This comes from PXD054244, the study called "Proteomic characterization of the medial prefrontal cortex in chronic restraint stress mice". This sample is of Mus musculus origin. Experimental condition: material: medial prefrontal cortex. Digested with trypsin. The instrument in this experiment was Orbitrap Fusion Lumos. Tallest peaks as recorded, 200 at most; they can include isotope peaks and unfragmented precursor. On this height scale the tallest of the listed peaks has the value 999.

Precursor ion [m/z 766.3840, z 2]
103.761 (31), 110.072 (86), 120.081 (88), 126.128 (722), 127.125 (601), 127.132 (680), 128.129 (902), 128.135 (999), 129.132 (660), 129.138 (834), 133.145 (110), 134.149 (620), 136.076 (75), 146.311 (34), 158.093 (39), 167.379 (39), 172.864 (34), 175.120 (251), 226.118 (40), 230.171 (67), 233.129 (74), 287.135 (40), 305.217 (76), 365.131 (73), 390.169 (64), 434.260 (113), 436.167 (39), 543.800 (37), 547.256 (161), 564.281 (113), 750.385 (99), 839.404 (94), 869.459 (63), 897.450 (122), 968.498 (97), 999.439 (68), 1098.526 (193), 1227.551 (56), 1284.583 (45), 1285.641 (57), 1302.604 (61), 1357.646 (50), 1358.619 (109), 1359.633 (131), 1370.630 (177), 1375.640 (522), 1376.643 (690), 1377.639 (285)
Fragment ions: 175.120 (y1); 564.281 (y4); 839.404 (y7); 999.439 (y8); 434.260 (b1); 750.385 (b4); 897.450 (b5); 968.498 (b6); 1357.646 (b9); 158.093 (y1-NH3); 287.135 (y2-NH3); 547.256 (y4-NH3); 869.459 (a5); 365.131 (int(C[+57.0215]GF)); 390.169 (int(PYE)); 436.167 (int(C[+57.0215]GFA)); 120.081 (imm. F); 136.076 (imm. Y); 305.217 (whole tag); 126.128 (reporter ion); 127.125 (reporter ion); 127.132 (reporter ion); 128.129 (reporter ion); 128.135 (reporter ion); 129.132 (reporter ion); 129.138 (reporter ion); 133.145 (reporter ion); 134.149 (reporter ion)
Top hit: [+304.2071]-EVC[+57.0215]GFAPYER
Confidence: 99%
Calculated mass: 1530.7462 Da; Matched intensity: 74%; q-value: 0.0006; Protein match: Large ribosomal subunit protein eL36 (Rpl36, P47964); Neutral mass: 1530.753 Da; Order taken from the database: P7-E9